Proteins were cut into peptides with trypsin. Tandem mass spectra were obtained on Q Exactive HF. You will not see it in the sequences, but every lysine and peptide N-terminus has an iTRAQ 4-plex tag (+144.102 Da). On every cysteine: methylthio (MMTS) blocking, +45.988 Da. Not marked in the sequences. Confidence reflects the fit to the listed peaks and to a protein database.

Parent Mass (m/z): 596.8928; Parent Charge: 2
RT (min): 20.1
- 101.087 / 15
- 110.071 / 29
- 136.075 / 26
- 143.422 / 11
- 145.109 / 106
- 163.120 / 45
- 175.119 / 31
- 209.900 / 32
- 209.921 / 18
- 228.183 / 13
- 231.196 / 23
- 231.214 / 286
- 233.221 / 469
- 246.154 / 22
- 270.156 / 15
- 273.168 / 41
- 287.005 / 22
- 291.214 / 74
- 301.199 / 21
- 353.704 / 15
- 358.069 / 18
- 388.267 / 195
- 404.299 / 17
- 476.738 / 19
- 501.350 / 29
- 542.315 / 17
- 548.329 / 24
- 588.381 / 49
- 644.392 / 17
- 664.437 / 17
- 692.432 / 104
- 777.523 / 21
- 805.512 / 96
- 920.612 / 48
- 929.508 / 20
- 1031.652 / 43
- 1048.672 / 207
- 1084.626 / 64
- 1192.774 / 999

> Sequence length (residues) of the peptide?
The peptide is 7 residues long.

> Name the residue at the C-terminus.
Lysine (K).

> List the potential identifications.
- GALKFPK: 0.85
- something else: 0.15

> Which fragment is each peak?
145.109,whole tag
273.168,b2
291.214,y1
388.267,y2
588.381,precursor-NH3^2+
777.523,a5
805.512,b5
920.612,y5
1192.774,precursor

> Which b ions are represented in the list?
b2 and b5.

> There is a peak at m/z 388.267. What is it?
At m/z 388.267: y2, corresponding to the last 2 residues (PK), charge 1+.

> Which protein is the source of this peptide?
Uncharacterized protein (CFC21_111382, A0A9R1NF04, Triticum aestivum), residues 302 to 308; number of other genes with the same peptide: 5.

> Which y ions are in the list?
y1, y2 and y5.